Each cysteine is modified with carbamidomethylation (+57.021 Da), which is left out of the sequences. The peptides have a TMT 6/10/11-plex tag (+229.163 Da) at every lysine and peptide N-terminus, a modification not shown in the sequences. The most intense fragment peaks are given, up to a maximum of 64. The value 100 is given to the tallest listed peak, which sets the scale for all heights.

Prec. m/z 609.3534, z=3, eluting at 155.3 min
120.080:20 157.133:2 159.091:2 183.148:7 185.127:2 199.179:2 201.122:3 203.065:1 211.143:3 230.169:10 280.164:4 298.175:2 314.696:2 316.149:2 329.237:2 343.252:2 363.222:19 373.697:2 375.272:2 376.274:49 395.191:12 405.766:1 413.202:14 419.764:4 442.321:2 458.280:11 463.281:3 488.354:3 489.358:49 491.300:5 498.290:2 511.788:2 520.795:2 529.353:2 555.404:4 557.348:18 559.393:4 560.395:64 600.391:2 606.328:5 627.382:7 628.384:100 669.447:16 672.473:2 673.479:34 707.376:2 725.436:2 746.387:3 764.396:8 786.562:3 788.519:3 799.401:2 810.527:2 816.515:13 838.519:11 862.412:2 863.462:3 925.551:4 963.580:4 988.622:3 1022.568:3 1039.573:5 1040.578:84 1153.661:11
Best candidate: VILNFFVGTDDK
ID confidence: 0.99
Next best: none
PTMs: only the fixed ones | Calculated mass: 1825.0391 Da | Bonds covered: 11 of 11 | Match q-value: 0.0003 | From protein: Neprilysin (MME, A0ABI7WS94) | Residues: 198-209 | Species: Felis catus | Neutral mass: 1825.038 Da
Fragment matches: y1 (376.274), y2 (491.300), y3 (606.328), y4 (707.376), y5 (764.396), y6 (863.462), b1 (329.237), b2 (442.321), b3 (555.404), b4 (669.447), b5 (816.515), b6 (963.580), y5-H2O (746.387), y5-H2O 2+ (373.697), a5 (788.519), immonium F (120.080), whole tag (230.169)
Likely co-fragmented peptide: LDVAPISDIIAIK/3 at m/z 609.38, with b2 (458.280), y2 (489.358), b3 (557.348), y3 (560.395), b4 (628.384), y4 (673.479), b5 (725.436), y5 (786.562), b6 (838.519), b7 (925.551), y7 (988.622), b8 (1040.578), b9 (1153.661)

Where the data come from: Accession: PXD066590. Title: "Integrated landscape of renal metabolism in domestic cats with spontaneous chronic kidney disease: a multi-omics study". Organism of origin: Felis catus. Sample conditions: material: kidney cortex. Peptides were generated by digestion with trypsin. Spectra from Orbitrap Fusion Lumos.